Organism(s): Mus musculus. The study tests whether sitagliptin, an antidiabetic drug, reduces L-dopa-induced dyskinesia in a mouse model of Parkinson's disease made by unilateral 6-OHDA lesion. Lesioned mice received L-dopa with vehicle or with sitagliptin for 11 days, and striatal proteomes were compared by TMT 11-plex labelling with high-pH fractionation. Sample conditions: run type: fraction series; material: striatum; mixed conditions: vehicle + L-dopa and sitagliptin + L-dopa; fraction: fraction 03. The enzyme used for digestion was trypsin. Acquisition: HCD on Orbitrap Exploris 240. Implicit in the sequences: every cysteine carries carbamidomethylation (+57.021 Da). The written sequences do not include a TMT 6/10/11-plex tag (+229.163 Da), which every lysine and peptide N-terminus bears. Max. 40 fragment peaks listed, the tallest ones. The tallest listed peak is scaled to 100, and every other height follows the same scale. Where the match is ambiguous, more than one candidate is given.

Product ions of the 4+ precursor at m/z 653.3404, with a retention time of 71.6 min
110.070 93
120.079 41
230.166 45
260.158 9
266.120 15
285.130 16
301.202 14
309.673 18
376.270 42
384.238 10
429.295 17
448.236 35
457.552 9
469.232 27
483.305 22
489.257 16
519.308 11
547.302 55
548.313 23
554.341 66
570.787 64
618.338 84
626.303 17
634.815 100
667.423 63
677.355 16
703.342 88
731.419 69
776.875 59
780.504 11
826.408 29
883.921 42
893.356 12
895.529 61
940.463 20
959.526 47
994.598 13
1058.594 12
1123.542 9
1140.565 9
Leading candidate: AM(+15.99)VALIDVFHQYSGREGDK (99%)
Modifications: oxidation on M2; Monoisotopic mass: 2609.3678 Da; Error: -13.5 ppm; Intensity explained: 95%; Bond coverage: 15 of 18; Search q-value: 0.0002; Organism: Mus musculus; Residues whose order the peaks leave open: S13-R15, G17-D18
Marked peaks:
110.070 93 imm(H)
120.079 41 imm(F)
230.166 45 tag ion
260.158 9 ?
266.120 15 internal HQ
285.130 16 internal FH
301.202 14 b1
309.673 18 ?
376.270 42 y1
384.238 10 b2-CH4SO
429.295 17 ?
448.236 35 b2
457.552 9 ?
469.232 27 y10³⁺
483.305 22 b3-CH4SO
489.257 16 y7²⁺
519.308 11 a3
547.302 55 b3
548.313 23 y3
554.341 66 b4-CH4SO
570.787 64 y8²⁺
618.338 84 b4
626.303 17 y9-NH3²⁺
634.815 100 y9²⁺
667.423 63 b5-CH4SO
677.355 16 y4
703.342 88 y10²⁺
731.419 69 b5
776.875 59 y11²⁺
780.504 11 b6-CH4SO
826.408 29 y12²⁺
883.921 42 y13²⁺
893.356 12 ?
895.529 61 b7-CH4SO
940.463 20 y14²⁺
959.526 47 b7
994.598 13 b8-CH4SO
1058.594 12 b8
1123.542 9 y8-NH3
1140.565 9 y8